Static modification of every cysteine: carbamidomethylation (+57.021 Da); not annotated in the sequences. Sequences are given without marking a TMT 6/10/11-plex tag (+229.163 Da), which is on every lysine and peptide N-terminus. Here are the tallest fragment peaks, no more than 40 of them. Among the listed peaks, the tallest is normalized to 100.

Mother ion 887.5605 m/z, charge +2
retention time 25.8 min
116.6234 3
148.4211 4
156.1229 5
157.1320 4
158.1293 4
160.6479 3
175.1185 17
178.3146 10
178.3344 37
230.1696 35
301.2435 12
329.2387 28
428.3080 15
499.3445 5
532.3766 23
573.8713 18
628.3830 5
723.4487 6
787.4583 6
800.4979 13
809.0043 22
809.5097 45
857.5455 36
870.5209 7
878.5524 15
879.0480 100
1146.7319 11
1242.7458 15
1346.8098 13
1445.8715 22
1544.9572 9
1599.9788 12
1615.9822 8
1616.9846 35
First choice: VVAEKQEKR (prob. 0.99)
Elemental formula: C70[13C]12H143N18[15N]3O21 | Share of listed intensity explained: 61% | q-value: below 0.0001 | Source protein: Putative RNA-binding protein Luc7-like 2 (LUC7L2, Q9Y383) | Protein positions: 231-239 | Taxon: Homo sapiens | Measured neutral mass: 1773.106 Da | Stretches of unproven order: K5-E7
Ion assignments: {"175.12": "y1", "532.38": "y2", "1146.73": "y5", "573.87": "y5(2+)", "1346.81": "y7", "1445.87": "y8", "723.45": "y8(2+)", "329.24": "b1", "428.31": "b2", "499.34": "b3", "628.38": "b4", "1242.75": "b7", "1599.98": "b8", "800.50": "b8(2+)", "301.24": "a1", "878.55": "parent-H2O(2+)", "879.05": "parent-NH3(2+)", "230.17": "whole tag"}

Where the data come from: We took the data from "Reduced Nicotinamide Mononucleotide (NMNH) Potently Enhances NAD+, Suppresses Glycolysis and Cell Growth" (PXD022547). Biological source: Homo sapiens. Digest: trypsin. Instrument: Orbitrap Fusion Lumos (fragmentation by HCD).